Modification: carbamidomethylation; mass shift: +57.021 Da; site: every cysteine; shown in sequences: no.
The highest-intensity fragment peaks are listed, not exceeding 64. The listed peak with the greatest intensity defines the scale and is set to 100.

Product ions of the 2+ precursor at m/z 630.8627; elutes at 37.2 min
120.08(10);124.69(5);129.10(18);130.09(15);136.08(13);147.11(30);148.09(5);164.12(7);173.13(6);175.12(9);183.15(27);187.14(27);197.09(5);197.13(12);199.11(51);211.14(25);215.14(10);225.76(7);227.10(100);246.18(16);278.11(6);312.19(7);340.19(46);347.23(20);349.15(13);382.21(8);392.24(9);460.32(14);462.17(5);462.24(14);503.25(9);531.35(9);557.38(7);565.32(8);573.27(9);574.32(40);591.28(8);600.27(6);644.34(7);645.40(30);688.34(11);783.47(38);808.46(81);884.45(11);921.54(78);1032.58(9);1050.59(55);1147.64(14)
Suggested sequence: LPEIYNALTVK (confident, 99%)
Chemical formula: C59H97N13O17
Share of listed intensity explained: 82%
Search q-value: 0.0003
Precursor neutral mass: 1259.711 Da
Residues the ladder does not order: none
Fragment matches: y1-H2O+ (129.10), y1-NH3+ (130.09), immonium Y (136.08), y1+ (147.11), a2+ (183.15), int LT-CO (187.14), int LT-H2O (197.13), int PE-CO (199.11), b2+ (211.14), int LT (215.14), int PE (227.10), y2+ (246.18), int YN (278.11), a3+ (312.19), b3+ (340.19), y3+ (347.23), int YNA (349.15), y4+ (460.32), int IYNA (462.24), int PEIY (503.25), y5+ (531.35), y10-H2O++ (565.32), y10++ (574.32), y6+ (645.40), y7+ (808.46), y8+ (921.54), y9-H2O+ (1032.58), y9+ (1050.59), y10+ (1147.64)

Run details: Proteins were proteolysed with trypsin. Acquisition: HCD on Q Exactive HF.